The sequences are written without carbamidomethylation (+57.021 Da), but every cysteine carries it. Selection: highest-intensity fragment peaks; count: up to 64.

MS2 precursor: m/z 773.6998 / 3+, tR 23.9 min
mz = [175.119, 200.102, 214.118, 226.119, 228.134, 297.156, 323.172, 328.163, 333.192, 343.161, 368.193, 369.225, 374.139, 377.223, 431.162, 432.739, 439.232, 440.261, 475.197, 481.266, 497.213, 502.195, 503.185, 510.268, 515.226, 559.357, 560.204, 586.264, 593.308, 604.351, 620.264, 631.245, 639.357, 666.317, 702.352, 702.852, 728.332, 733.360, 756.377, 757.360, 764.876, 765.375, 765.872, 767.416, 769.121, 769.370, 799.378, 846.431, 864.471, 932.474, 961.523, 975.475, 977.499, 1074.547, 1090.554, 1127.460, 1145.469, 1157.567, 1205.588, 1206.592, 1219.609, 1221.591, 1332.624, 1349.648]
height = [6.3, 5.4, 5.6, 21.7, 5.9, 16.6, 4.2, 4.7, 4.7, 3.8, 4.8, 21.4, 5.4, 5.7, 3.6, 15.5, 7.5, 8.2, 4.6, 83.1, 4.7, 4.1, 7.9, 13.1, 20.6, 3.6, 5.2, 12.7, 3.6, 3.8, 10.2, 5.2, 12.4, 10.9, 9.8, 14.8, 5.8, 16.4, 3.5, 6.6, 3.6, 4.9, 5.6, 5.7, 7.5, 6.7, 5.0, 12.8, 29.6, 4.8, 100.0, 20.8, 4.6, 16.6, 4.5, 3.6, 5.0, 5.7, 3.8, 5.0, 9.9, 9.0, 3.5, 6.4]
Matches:
- AAAPQAW[Dioxidation]AGPM[Oxidation]EEPPQAQAPPR (fairly high)
Modified residues: dioxidation on W7 and oxidation on M11
Molecular formula: C100H151N29O33S
Monoisotopic mass: 2318.0750 Da
Explained intensity: 64%
Taxon: Homo sapiens
Precursor neutral mass: 2318.078 Da
Stretches of unproven order: P4-Q5, G9-M11, A17-Q18
What each peak is:
175.119: y1+
200.102: int QA
214.118: b3+
226.119: int PQ
297.156: int APQ
323.172: int PPQ
328.163: int QAQ
368.193: int AAPQ
369.225: y3+
374.139: int PM[Oxidation]E
431.162: int GPM[Oxidation]E
432.739: y8++
439.232: b5+
440.261: y4+
481.266: y9++
503.185: int PM[Oxidation]EE
510.268: b6+
515.226: int PQAW[Dioxidation]
586.264: int PQAW[Dioxidation]A
593.308: int PPQAQA
639.357: y6+
728.332: b7+
767.416: y7+
799.378: b8+
864.471: y8+
961.523: y9+
1090.554: y10+
1219.609: y11+

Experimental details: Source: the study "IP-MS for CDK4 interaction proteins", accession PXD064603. Sample source (organism): Homo sapiens. Peptides were produced with trypsin as the protease. Instrument: Orbitrap Fusion Lumos (fragmentation by HCD).